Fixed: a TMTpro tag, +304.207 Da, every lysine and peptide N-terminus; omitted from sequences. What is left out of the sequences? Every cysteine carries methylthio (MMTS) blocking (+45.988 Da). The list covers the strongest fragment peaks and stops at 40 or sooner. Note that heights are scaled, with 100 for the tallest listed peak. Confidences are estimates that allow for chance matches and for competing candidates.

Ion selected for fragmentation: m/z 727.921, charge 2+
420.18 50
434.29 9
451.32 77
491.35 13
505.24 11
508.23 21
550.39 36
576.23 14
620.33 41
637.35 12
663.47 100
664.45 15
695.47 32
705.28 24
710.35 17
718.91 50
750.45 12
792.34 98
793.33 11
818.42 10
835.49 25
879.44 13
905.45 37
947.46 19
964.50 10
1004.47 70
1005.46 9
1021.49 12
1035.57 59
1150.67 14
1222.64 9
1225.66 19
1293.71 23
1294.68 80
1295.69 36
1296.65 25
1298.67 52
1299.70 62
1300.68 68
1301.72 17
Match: DAEGDIVK
Confidence in the match: confident, 99%
Mods: only the fixed ones | Chemical formula: C51[13C]14H109N11[15N]4O21 | Theoretical neutral mass: 1453.8274 Da | Share of listed intensity explained: 56% | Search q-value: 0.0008 | Protein's organism: Homo sapiens | Observed mass: 1453.827 Da | Residues whose order the peaks leave open: G4-D5
Explained peaks: 663.47 y3, 792.34 b5, 451.32 y1, 1004.47 b7, 1035.57 y7, 718.91 precursor-H2O++, 420.18 b1, 620.33 b3, 905.45 b6, 550.39 y2, 835.49 y5, 947.46 y6-NH3, 664.45 y3 13C, 491.35 b2, 793.33 b5 13C, 964.50 y6, 818.42 y5-NH3, 434.29 y1-NH3, 1005.46 b7 13C

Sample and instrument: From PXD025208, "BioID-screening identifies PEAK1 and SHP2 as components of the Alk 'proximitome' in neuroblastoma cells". This sample is of Homo sapiens origin. Sample details: strain: neuroblastoma cell line expressing inducible ALK-BirA*; material: cells; extract: streptavidin pull-down of biotinylated proteins. Protease for the digest: trypsin. Recorded with CID fragmentation (instrument: Orbitrap Fusion Lumos). The fragment scans are low resolution (about ±0.5 m/z).